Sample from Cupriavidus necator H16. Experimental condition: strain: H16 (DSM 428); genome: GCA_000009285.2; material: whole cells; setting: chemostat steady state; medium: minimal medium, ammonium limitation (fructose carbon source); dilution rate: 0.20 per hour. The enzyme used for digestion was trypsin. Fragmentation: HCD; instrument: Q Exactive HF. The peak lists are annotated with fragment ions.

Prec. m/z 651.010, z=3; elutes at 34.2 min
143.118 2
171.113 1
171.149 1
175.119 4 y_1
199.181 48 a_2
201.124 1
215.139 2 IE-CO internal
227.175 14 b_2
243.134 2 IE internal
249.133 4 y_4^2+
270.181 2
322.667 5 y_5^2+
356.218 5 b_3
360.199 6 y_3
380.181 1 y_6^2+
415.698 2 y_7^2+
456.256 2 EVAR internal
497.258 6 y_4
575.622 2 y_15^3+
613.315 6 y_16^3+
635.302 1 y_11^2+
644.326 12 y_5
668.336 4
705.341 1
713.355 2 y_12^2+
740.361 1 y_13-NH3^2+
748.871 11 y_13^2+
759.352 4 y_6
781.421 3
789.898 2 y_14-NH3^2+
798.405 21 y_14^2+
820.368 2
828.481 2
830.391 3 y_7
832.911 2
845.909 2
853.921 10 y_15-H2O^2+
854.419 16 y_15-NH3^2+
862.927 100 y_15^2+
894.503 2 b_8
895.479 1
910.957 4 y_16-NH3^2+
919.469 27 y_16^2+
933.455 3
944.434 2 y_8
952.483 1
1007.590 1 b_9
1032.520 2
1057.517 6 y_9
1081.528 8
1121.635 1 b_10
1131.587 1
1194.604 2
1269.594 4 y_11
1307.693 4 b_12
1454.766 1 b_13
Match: IIEVARPDLNADFHGQR - high
Modified residues: none | Bonds covered: 14 of 16 | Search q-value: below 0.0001 | Protein: Phosphoribosylformylglycinamidine cyclo-ligase (purM, Q0K769) | Organism: Cupriavidus necator | Order not shown by the fragments: P7-D8, G15-Q16
Likely co-fragmented peptide: AVVVLDENDTVK/2 at m/z 651.35, with b_2 171.113, b_3 270.181, y_6 705.341, y_7 820.368, y_8 933.455, y_9 1032.520, y_10 1131.587